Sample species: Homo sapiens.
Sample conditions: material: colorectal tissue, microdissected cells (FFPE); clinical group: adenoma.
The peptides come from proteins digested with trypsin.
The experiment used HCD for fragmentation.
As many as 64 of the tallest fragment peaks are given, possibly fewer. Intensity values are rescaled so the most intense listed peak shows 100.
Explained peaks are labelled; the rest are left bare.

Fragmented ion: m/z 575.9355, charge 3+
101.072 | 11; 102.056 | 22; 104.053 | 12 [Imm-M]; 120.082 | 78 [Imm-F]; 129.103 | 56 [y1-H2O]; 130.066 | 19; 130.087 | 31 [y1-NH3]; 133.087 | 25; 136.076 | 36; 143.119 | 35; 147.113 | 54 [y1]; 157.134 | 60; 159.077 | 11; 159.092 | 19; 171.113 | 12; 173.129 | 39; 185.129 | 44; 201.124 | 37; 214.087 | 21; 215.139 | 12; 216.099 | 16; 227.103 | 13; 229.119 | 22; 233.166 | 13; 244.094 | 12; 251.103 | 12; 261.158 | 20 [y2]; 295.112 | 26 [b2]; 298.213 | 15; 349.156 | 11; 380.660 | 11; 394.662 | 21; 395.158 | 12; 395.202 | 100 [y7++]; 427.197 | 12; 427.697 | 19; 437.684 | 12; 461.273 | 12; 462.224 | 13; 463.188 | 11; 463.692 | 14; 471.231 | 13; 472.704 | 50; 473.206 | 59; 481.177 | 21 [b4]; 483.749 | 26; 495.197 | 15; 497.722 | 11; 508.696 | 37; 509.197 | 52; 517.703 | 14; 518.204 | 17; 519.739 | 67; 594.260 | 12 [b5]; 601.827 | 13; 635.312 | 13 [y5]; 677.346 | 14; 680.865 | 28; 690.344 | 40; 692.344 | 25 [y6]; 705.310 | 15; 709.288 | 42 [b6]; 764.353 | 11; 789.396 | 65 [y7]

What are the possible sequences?
FM(ox)ADIDLDPGC(cam)TLNK, 99%

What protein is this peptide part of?
Threonine--tRNA ligase 1, cytoplasmic (TARS1, P26639), residues 646 to 660.